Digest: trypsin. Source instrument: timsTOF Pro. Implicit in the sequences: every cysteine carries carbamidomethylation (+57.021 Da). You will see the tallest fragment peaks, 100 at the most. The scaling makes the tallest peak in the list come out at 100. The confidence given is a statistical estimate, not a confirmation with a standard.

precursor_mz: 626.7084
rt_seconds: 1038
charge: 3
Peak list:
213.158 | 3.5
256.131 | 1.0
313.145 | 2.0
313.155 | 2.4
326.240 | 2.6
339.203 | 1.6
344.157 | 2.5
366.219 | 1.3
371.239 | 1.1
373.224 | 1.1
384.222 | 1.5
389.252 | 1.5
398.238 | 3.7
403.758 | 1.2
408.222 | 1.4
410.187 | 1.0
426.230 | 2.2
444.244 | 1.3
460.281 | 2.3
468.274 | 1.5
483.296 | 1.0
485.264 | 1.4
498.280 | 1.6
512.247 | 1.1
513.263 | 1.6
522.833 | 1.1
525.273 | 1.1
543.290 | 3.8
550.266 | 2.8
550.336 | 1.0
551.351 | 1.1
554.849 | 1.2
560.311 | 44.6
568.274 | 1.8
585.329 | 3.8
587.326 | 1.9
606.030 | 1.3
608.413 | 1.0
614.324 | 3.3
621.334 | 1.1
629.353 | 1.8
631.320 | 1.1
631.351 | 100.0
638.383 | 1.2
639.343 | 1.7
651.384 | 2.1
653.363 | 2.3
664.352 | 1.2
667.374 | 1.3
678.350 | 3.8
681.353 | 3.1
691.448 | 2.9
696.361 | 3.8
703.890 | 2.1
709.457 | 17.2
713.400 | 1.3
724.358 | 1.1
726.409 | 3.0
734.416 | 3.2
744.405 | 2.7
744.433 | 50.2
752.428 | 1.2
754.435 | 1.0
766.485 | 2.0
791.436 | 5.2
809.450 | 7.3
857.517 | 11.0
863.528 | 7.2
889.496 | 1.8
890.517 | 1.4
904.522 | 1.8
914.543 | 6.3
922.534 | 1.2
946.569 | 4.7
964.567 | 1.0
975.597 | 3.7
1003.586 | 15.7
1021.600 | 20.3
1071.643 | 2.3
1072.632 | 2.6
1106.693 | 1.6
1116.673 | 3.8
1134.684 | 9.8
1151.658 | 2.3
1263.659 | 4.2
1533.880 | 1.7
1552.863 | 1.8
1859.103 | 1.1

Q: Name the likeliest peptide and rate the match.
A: {"VLLKPASPGTGLIAGNTIR": "99%"}

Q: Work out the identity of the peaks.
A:
| m/z | ion |
|---|---|
| 389.252 | y3 |
| 560.311 | y5 |
| 631.351 | y6 |
| 744.433 | y7 |
| 857.517 | y8 |
| 914.543 | y9 |
| 585.329 | y12^2 |
| 1552.863 | y16 |
| 213.158 | b2 |
| 326.240 | b3 |
| 709.457 | b7 |
| 403.758 | b8^2 |
| 863.528 | b9 |
| 964.567 | b10 |
| 1021.600 | b11 |
| 1134.684 | b12 |
| 371.239 | y3-18 |
| 543.290 | y5-17 |
| 614.324 | y6-17 |
| 1151.658 | y12-18 |
| 703.890 | y15-18^2 |
| 691.448 | b7-18 |
| 946.569 | b10-18 |
| 1003.586 | b11-18 |
| 1116.673 | b12-18 |
| 651.384 | b14-17^2 |
| 1106.693 | a12 |
| 344.157 | int. AGNT |
| 384.222 | int. KPAS |
| 426.230 | int. PGTGL |

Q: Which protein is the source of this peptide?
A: Small ribosomal subunit protein uS5 (rpsE, B2UQM7), residues 90 to 108.

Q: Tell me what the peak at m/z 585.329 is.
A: The peak at m/z 585.329 comes from y12^2, that is, the last 12 residues (PGTGLIAGNTIR), charge 2+.

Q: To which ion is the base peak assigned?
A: m/z 631.351 is identified as y6, representing the last 6 residues (AGNTIR), charge 1+.